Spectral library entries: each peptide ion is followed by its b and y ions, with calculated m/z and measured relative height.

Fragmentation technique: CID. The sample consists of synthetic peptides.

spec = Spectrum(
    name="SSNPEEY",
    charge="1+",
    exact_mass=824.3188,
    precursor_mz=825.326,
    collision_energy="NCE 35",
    ions={289.114: (3.0, "b3"), 311.124: (2.0, "y2"), 515.210: (12.0, "b5"), 537.219: (94.0, "y4"), 644.252: (100.0, "b6"), 651.262: (27.0, "y5"), 738.294: (10.0, "y6")}
)

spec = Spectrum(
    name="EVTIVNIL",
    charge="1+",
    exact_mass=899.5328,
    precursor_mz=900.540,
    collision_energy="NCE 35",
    ions={443.250: (5.0, "b4"), 458.297: (3.0, "y4"), 542.318: (12.0, "b5"), 571.381: (3.0, "y5"), 656.361: (11.0, "b6"), 672.429: (6.0, "y6"), 769.445: (100.0, "b7")}
)

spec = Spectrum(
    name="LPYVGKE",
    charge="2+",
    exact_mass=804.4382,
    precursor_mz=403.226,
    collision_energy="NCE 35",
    ions={148.060: (3.0, "y1"), 211.144: (11.0, "b2"), 298.158: (11.0, "y5++"), 329.700: (2.0, "b6++"), 333.177: (13.0, "y3"), 346.684: (100.0, "y6++"), 374.207: (7.0, "b3"), 432.245: (9.0, "y4"), 473.276: (4.0, "b4"), 530.297: (4.0, "b5"), 595.309: (39.0, "y5"), 658.392: (6.0, "b6"), 692.361: (19.0, "y6")}
)

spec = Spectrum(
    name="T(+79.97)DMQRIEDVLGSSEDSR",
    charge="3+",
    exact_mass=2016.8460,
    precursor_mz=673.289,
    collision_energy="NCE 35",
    ions={262.151: (9.0, "y2"), 377.178: (4.0, "y3"), 425.699: (8.0, "y8++"), 428.089: (2.0, "b3"), 477.691: (1.0, "b7++"), 506.221: (18.0, "y4"), 532.746: (1.0, "y10++"), 556.147: (1.0, "b4"), 584.739: (61.0, "b9++"), 593.253: (22.0, "y5"), 597.268: (1.0, "y11++"), 641.281: (100.0, "b10++"), 653.810: (4.0, "y12++"), 680.285: (10.0, "y6"), 712.248: (1.0, "b5"), 713.308: (15.0, "b12++"), 737.306: (83.0, "y7"), 756.824: (4.0, "b13++"), 795.890: (1.0, "y14++"), 821.345: (8.0, "b14++"), 850.390: (8.0, "y8"), 861.410: (2.0, "y15++"), 878.858: (2.0, "b15++"), 922.374: (3.0, "b16++"), 954.375: (2.0, "b7"), 1069.402: (2.0, "b8"), 1168.470: (7.0, "b9")}
)

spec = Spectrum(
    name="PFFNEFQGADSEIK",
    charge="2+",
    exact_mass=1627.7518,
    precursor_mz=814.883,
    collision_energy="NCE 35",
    ions={245.128: (11.0, "b2"), 260.197: (8.0, "y2"), 389.239: (2.0, "y3"), 392.197: (12.0, "b3"), 476.271: (32.0, "y4"), 506.240: (12.0, "b4"), 562.267: (1.0, "y10++"), 591.298: (26.0, "y5"), 619.288: (5.0, "y11++"), 635.282: (34.0, "b5"), 662.336: (12.0, "y6"), 692.823: (9.0, "y12++"), 719.357: (100.0, "y7"), 766.357: (12.0, "y13++"), 782.351: (26.0, "b6"), 847.416: (31.0, "y8"), 910.409: (25.0, "b7"), 967.431: (4.0, "b8"), 994.484: (100.0, "y9"), 1038.468: (11.0, "b9"), 1123.527: (34.0, "y10"), 1153.495: (32.0, "b10"), 1237.570: (53.0, "y11"), 1240.527: (3.0, "b11"), 1369.570: (17.0, "b12"), 1384.638: (63.0, "y12"), 1482.654: (12.0, "b13"), 1531.706: (7.0, "y13")}
)

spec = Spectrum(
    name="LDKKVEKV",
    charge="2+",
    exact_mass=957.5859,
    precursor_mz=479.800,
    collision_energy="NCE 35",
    ions={229.118: (7.0, "b2"), 246.181: (7.0, "y2"), 357.213: (21.0, "b3"), 365.745: (67.0, "y6++"), 375.224: (4.0, "y3"), 421.261: (100.0, "b7++"), 423.258: (14.0, "y7++"), 474.292: (9.0, "y4"), 485.308: (6.0, "b4"), 584.377: (6.0, "b5"), 602.387: (16.0, "y5"), 713.419: (11.0, "b6"), 730.482: (11.0, "y6"), 841.514: (3.0, "b7"), 845.509: (3.0, "y7")}
)

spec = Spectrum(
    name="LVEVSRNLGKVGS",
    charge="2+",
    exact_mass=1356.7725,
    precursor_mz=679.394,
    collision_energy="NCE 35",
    ions={213.160: (4.0, "b2"), 342.202: (5.0, "b3"), 390.235: (2.0, "y4"), 441.271: (2.0, "b4"), 447.256: (6.0, "y5"), 456.269: (2.0, "b8++"), 508.796: (6.0, "y10++"), 528.303: (2.0, "b5"), 548.827: (9.0, "b10++"), 560.340: (2.0, "y6"), 573.317: (18.0, "y11++"), 598.362: (100.0, "b11++"), 622.852: (9.0, "y12++"), 626.872: (25.0, "b12++"), 684.404: (1.0, "b6"), 798.447: (7.0, "b7"), 830.484: (3.0, "y8"), 911.531: (22.0, "b8"), 917.516: (10.0, "y9"), 968.552: (21.0, "b9"), 1016.585: (5.0, "y10"), 1096.647: (11.0, "b10"), 1145.627: (8.0, "y11")}
)

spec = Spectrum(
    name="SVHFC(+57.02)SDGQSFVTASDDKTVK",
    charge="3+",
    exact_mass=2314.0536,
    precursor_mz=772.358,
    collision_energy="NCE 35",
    ions={246.181: (1.4, "y2"), 295.679: (1.4, "y5++"), 324.167: (22.9, "b3"), 347.229: (5.7, "y3"), 353.193: (2.9, "y6++"), 396.709: (2.9, "y7++"), 417.166: (2.9, "b7++"), 432.227: (2.9, "y8++"), 445.677: (4.3, "b8++"), 471.235: (10.0, "b4"), 475.324: (11.4, "y4"), 482.751: (8.6, "y9++"), 509.706: (4.3, "b9++"), 532.285: (8.6, "y10++"), 553.222: (10.0, "b10++"), 590.351: (14.3, "y5"), 605.819: (5.7, "y11++"), 626.756: (14.3, "b11++"), 631.266: (14.3, "b5"), 649.335: (11.4, "y12++"), 676.290: (5.7, "b12++"), 705.378: (12.9, "y6"), 713.365: (2.9, "y13++"), 718.298: (14.3, "b6"), 726.814: (11.4, "b13++"), 741.875: (11.4, "y14++"), 762.333: (2.9, "b14++"), 792.410: (34.3, "y7"), 799.389: (7.1, "y15++"), 833.325: (10.0, "b7"), 842.905: (17.1, "y16++"), 863.447: (41.4, "y8"), 890.346: (4.3, "b8"), 920.876: (7.1, "b17++"), 922.920: (51.4, "y17++"), 964.495: (84.2, "y9"), 996.454: (100.0, "y18++"), 1018.405: (18.6, "b9"), 1035.447: (5.7, "b19++"), 1063.563: (28.6, "y10"), 1064.984: (21.4, "y19++"), 1084.981: (24.3, "b20++"), 1105.437: (12.9, "b10"), 1210.631: (4.3, "y11"), 1252.505: (11.4, "b11"), 1297.663: (4.3, "y12"), 1351.574: (10.0, "b12"), 1452.621: (1.4, "b13")}
)

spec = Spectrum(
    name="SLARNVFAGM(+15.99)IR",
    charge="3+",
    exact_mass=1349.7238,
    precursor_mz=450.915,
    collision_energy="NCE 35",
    ions={175.119: (2.0, "y1"), 201.123: (12.0, "b2"), 214.634: (4.0, "b4++"), 246.634: (3.0, "y4++"), 272.160: (1.0, "b3"), 282.152: (16.0, "y5++"), 288.203: (3.0, "y2"), 321.190: (35.0, "b6++"), 355.686: (35.0, "y6++"), 394.724: (47.0, "b7++"), 405.221: (2.0, "y7++"), 428.262: (5.0, "b4"), 430.243: (33.0, "b8++"), 435.238: (6.0, "y3"), 492.260: (61.0, "y4"), 532.271: (3.0, "b10++"), 540.293: (3.0, "y9++"), 542.305: (3.0, "b5"), 563.297: (100.0, "y5"), 575.811: (69.0, "y10++"), 588.813: (3.0, "b11++"), 632.353: (2.0, "y11++"), 641.373: (29.0, "b6"), 710.365: (31.0, "y6"), 788.441: (8.0, "b7")}
)

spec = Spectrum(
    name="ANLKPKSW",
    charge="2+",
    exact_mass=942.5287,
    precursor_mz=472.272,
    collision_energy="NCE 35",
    ions={186.087: (39.0, "b2"), 205.097: (32.0, "y1"), 292.129: (31.0, "y2"), 299.171: (22.0, "b3"), 323.190: (1.0, "y5++"), 326.711: (1.0, "b6++"), 370.227: (10.0, "b7++"), 379.732: (17.0, "y6++"), 420.224: (5.0, "y3"), 427.266: (8.0, "b4"), 436.753: (31.0, "y7++"), 517.277: (100.0, "y4"), 524.319: (2.0, "b5"), 645.372: (50.0, "y5"), 652.414: (40.0, "b6"), 739.446: (32.0, "b7"), 758.456: (35.0, "y6")}
)

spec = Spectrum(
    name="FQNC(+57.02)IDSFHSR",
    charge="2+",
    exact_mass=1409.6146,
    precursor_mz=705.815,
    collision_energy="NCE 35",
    ions={262.151: (18.0, "y2"), 276.134: (31.0, "b2"), 390.177: (10.0, "b3"), 399.210: (33.0, "y3"), 431.214: (2.0, "y7++"), 511.230: (4.0, "y8++"), 546.278: (22.0, "y4"), 550.208: (16.0, "b4"), 568.251: (53.0, "y9++"), 618.759: (4.0, "b10++"), 632.280: (11.0, "y10++"), 633.310: (79.0, "y5"), 663.292: (11.0, "b5"), 748.337: (93.0, "y6"), 778.319: (28.0, "b6"), 861.421: (50.0, "y7"), 865.351: (4.0, "b7"), 1012.419: (5.0, "b8"), 1021.452: (38.0, "y8"), 1135.495: (100.0, "y9"), 1149.478: (27.0, "b9"), 1236.510: (7.0, "b10")}
)

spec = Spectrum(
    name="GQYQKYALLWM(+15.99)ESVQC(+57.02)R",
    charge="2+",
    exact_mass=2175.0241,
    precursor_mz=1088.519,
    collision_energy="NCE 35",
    ions={335.150: (2.4, "y2"), 349.151: (1.2, "b3"), 463.208: (14.5, "y3"), 476.748: (1.2, "b8++"), 477.209: (4.8, "b4"), 562.277: (12.0, "y4"), 605.304: (7.2, "b5"), 626.330: (1.2, "b10++"), 649.309: (32.5, "y5"), 699.847: (3.6, "b11++"), 764.369: (1.2, "b12++"), 768.367: (27.7, "b6"), 778.351: (26.5, "y6"), 807.885: (3.6, "b13++"), 839.405: (25.3, "b7"), 850.418: (15.7, "y13++"), 857.419: (2.4, "b14++"), 914.448: (10.8, "y14++"), 921.448: (2.4, "b15++"), 925.387: (44.6, "y7"), 952.489: (57.8, "b8"), 995.979: (30.1, "y15++"), 1001.464: (3.6, "b16++"), 1060.009: (8.4, "y16++"), 1065.573: (100.0, "b9"), 1111.466: (98.8, "y8"), 1224.550: (89.2, "y9"), 1251.652: (43.4, "b10"), 1337.634: (54.2, "y10"), 1398.688: (12.0, "b11"), 1408.671: (71.1, "y11"), 1527.730: (21.7, "b12"), 1571.734: (72.3, "y12"), 1614.762: (7.2, "b13"), 1699.829: (20.5, "y13"), 1713.830: (19.3, "b14"), 1827.888: (3.6, "y14"), 1841.889: (8.4, "b15")}
)

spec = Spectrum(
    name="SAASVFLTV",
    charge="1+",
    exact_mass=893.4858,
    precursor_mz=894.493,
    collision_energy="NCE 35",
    ions={416.214: (14.6, "b5"), 479.286: (29.2, "y4"), 563.282: (37.5, "b6"), 578.355: (10.4, "y5"), 665.387: (16.7, "y6"), 676.366: (83.3, "b7"), 736.424: (16.7, "y7"), 777.414: (100.0, "b8")}
)